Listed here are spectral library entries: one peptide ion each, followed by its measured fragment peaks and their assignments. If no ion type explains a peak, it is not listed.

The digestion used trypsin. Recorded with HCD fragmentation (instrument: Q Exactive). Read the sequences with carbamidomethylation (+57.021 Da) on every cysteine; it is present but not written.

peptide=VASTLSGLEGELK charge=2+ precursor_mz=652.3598
129.102	7	y1-H2O
143.118	47	a2
147.113	9	y1
161.092	5	int(ST-CO)
171.076	7	int(ST-H2O)
171.113	49	b2
189.087	9	int(ST)
240.135	11	b3-H2O
258.147	11	b3
260.197	16	y2
341.181	14	b4-H2O
371.231	3	y3-H2O
373.210	6	y7 2+
446.262	24	y4
514.790	4	y10-H2O 2+
575.306	17	y5
745.409	40	y7
814.431	5	y8-H2O
832.442	100	y8
945.526	31	y9
1046.577	19	y10
1133.608	42	y11
1204.652	14	y12
Certainty: 99%

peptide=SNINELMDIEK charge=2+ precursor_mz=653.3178
129.103	29	y1-H2O
147.113	39	y1
202.083	100	b2
229.118	15	int(DI)
504.265	21	y4
635.304	35	y5
748.397	18	y6
877.435	17	y7
991.471	48	y8
Certainty: 90%